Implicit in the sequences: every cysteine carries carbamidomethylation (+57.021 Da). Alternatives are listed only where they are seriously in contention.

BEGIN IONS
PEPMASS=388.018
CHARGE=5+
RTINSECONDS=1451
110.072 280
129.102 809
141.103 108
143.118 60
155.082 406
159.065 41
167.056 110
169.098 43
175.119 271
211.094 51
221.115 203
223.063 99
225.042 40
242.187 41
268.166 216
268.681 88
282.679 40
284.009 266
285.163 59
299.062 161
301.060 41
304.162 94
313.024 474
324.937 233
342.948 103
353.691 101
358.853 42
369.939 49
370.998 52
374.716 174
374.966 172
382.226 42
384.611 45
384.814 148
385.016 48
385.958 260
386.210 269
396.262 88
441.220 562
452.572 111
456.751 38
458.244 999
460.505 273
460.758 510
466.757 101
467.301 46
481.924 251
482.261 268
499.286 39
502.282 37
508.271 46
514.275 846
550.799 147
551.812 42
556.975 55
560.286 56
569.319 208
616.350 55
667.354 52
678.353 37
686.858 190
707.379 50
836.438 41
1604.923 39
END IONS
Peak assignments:
- 175.119: y1 +R
- 304.162: y2 +E
- 441.220: y3 +H
- 221.115: y3++
- 569.319: y4 +K
- 285.163: y4++
- 353.691: y5++ +H
- 560.286: y9++
- 686.858: y11++ +PR
- 458.244: y11+++
- 481.924: y12+++ +A
- 514.275: y13+++ +P
- 556.975: y14+++ +K
- 155.082: b2 +PG
- 268.166: b3 +L
- 396.262: b4 +K
- 282.679: b6++ +PA
- 499.286: b14+++
- 678.353: y11-NH3++
- 384.611: parent-NH3^5
- 141.103: int(PA-CO)
- 169.098: int(PA)
- 242.187: int(LK)
- 667.354: int(PRPSTQ)
- 110.072: H immonium
- 482.261: y12+++ iso1
Possible peptides:
1. PGLKPAPRPSTQHKHER, probability 0.99
Modified residues: none
Molecular formula: C84H138N30O23
Theoretical neutral mass: 1935.0551 Da
Share of listed intensity explained: 51%
Cleavages seen: 11 of 16
From protein: Protein sprouty homolog 2 (SPRY2, O43597)

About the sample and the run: The sample material stems from Homo sapiens. The proteins were cleaved with trypsin. Fragment ions were generated by HCD.